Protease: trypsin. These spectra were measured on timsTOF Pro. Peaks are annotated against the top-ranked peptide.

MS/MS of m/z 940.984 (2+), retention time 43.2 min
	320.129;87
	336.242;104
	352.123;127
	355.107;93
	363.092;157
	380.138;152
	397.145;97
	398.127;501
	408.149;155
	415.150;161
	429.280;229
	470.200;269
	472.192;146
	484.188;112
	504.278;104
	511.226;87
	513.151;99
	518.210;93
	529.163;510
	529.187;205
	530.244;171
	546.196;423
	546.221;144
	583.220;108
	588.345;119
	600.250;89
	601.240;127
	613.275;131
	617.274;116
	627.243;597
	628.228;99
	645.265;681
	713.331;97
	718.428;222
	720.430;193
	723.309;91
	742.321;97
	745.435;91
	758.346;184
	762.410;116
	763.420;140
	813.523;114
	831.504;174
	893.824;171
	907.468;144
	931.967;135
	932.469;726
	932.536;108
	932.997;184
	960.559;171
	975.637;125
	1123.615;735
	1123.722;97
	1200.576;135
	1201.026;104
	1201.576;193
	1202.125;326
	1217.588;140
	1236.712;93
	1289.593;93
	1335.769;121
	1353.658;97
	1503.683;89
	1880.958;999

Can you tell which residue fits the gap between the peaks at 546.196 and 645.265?
The residue matching the gap of 99.069 is valine (V), residue mass 99.068.

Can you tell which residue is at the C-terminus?
Lysine (K).

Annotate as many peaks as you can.
y4+	429.280
y7+	718.428
y8+	831.504
y9+	960.559
y10+	1123.615
y11+	1236.712
y12+	1335.769
y14++	762.410
b4+	415.150
b5+	546.196
b6+	645.265
b7+	758.346
b4-H2O+	397.145
b4-NH3+	398.127
b5-NH3+	529.163
b6-NH3+	628.228
a6+	617.274
prec-H2O++	931.967
prec-NH3++	932.469
prec+	1880.958

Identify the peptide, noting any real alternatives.
QNDGMVIYELFAAGKPK 0.99

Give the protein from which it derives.
Uncharacterized protein (CCNA_02100, A0A0H3CB36), residues 121 to 137.